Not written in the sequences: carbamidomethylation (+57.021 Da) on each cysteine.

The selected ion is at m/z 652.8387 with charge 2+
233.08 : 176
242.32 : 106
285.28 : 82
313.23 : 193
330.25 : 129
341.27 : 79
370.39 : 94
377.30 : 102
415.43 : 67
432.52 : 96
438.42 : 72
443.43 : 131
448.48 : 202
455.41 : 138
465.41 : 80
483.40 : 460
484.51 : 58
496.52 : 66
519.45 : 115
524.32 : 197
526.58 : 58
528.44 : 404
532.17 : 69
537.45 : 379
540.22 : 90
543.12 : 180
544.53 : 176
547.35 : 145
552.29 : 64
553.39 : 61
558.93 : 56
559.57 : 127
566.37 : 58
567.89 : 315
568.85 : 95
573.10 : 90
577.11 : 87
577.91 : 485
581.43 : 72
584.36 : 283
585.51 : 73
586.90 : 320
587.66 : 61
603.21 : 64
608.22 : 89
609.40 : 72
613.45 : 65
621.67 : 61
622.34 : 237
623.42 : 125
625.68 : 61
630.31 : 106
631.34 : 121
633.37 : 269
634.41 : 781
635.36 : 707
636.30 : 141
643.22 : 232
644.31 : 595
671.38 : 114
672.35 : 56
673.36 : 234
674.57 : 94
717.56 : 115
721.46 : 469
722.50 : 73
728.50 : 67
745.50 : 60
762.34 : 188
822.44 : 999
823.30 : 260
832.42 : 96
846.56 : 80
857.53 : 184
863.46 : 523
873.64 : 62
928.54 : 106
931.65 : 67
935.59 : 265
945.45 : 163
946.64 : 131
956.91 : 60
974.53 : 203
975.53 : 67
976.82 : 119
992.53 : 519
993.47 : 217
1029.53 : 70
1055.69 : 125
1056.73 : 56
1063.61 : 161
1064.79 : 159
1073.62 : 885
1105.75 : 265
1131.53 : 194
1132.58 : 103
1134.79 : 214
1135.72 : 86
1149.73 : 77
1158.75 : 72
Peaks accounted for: b3 = 242.32, a4 = 285.28, b4 = 313.23, b5 = 370.39, y3 = 377.30, y4 = 448.48, a6 = 455.41, b6-H2O = 465.41, b6 = 483.40, b6 13C = 484.51, b7-H2O = 566.37, y12²⁺ = 567.89, b7 = 584.36, b7 13C = 585.51, y6 = 634.41, prec-H2O²⁺ = 644.31, b8 = 671.38, b8 13C = 672.35, y7 = 721.46, y7 13C = 722.50, b9 = 728.50, y8 = 822.44, y8 13C = 823.30, b10 = 857.53, b11 = 928.54, y9 = 935.59, y10-H2O = 974.53, y10 = 992.53, y10 13C = 993.47, b12 = 1029.53, y11 = 1063.61, y12 = 1134.79, y12 13C = 1135.72, b13 = 1158.75
Suggested sequence: AVAAGLTSGEATEK (very high)
Calculated mass: 1303.6620 Da; Mass error: +0.7 ppm; Matched intensity: 43%; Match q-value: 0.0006; Organism: Myxococcus xanthus; Termini: one end was not made by the enzyme

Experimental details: The sample analysed here came from Myxococcus xanthus DK 1622. Experimental condition: strain: DK1622; material: colony cells from interaction zone; medium: CTT agar (1.5%); pairing: wild type with wild type (non-boundary); genotype: wild type. The proteins underwent trypsin digestion. Spectra were acquired by CID fragmentation; the instrument was LTQ Orbitrap Velos. Fragments were measured at unit resolution, so match them within 0.5 m/z.